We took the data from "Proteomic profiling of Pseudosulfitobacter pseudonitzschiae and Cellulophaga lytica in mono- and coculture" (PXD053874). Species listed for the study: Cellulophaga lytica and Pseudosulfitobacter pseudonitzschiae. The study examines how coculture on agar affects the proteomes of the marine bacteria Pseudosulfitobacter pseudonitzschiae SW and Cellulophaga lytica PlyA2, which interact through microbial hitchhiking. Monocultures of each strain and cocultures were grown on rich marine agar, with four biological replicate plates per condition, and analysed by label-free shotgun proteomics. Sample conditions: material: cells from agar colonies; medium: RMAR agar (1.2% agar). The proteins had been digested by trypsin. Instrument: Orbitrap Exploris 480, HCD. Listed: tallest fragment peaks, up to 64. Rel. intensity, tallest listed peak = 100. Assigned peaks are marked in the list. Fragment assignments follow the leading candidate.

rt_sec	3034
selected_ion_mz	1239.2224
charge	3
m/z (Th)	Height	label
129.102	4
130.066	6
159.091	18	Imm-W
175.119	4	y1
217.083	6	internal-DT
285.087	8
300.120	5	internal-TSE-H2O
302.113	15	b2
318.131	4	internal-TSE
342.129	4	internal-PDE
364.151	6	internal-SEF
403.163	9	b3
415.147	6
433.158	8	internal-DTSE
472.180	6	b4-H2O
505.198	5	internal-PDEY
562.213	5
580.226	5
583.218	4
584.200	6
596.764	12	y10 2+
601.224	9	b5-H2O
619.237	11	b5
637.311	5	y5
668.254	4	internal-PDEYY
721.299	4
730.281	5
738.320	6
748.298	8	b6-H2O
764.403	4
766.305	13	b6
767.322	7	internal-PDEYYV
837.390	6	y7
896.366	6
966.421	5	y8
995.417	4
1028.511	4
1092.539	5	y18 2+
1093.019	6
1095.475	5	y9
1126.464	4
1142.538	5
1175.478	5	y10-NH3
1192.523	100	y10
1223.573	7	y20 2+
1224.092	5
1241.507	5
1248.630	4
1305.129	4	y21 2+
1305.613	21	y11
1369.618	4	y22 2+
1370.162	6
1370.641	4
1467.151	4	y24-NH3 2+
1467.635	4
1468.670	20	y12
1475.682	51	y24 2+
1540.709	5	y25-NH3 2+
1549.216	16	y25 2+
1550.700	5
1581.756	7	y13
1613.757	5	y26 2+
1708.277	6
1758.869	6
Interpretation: WDTSEFPDEYYVEVMDKLYIPEEEAYNGQR
Confidence: firm, 99%
Close rivals: -
Modified residues: none; Chemical formula: C168H235N37O57S; Cleavages seen: 18 of 29; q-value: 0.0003; Source protein: Gliding motility-associated lipoprotein GldK (Celly_0759, F0RCB4); Position in protein: 159-188; Order not fixed by the main ion series: W1-D2, P7-D8, Y11-V12, E13-K17, E24-A25, Y26-Q29